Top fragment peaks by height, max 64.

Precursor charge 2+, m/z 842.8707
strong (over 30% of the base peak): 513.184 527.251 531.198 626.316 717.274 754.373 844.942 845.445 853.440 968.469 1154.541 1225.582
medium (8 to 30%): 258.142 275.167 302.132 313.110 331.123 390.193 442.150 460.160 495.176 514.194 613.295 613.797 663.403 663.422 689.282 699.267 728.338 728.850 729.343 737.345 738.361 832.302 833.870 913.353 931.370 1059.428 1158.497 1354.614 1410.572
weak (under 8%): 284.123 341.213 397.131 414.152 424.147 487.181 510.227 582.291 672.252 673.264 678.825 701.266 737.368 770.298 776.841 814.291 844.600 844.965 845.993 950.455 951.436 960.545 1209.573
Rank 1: GGDTEAWDVQVHDQK, 99%
Elemental formula: C71H105N21O27
Monoisotopic mass: 1683.7489 Da
Bond coverage: 11 of 14
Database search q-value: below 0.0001
Measured neutral mass: 1683.727 Da
Peptide ends: one end was not made by the enzyme
Peak identities: 275.167 -> y(2)+, 390.193 -> y(3)+, 527.251 -> y(4)+, 626.316 -> y(5)+, 754.373 -> y(6)+, 853.440 -> y(7)+, 968.469 -> y(8)+, 1154.541 -> y(9)+, 1225.582 -> y(10)+, 613.295 -> y(10)++, 1354.614 -> y(11)+, 728.338 -> y(12)++, 331.123 -> b(4)+, 460.160 -> b(5)+, 531.198 -> b(6)+, 717.274 -> b(7)+, 832.302 -> b(8)+, 931.370 -> b(9)+, 1059.428 -> b(10)+, 1158.497 -> b(11)+, 1410.572 -> b(13)+, 258.142 -> y(2)-NH3+, 510.227 -> y(4)-NH3+, 737.345 -> y(6)-NH3+, 950.455 -> y(8)-H2O+, 951.436 -> y(8)-NH3+, 776.841 -> y(13)-H2O++, 313.110 -> b(4)-H2O+, 442.150 -> b(5)-H2O+, 513.184 -> b(6)-H2O+, 699.267 -> b(7)-H2O+, 814.291 -> b(8)-H2O+, 913.353 -> b(9)-H2O+, 689.282 -> a(7)+, 833.870 -> precursor-H2O++, 284.123 -> internal-TEA-H2O, 302.132 -> internal-TEA, 613.797 -> y(10)++ iso1

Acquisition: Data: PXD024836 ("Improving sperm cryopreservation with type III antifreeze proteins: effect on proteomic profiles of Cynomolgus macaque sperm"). Sample details: organism: Macaca fascicularis; material: sperm. Digestion of the proteins employed trypsin. What were the spectra measured on? timsTOF Pro.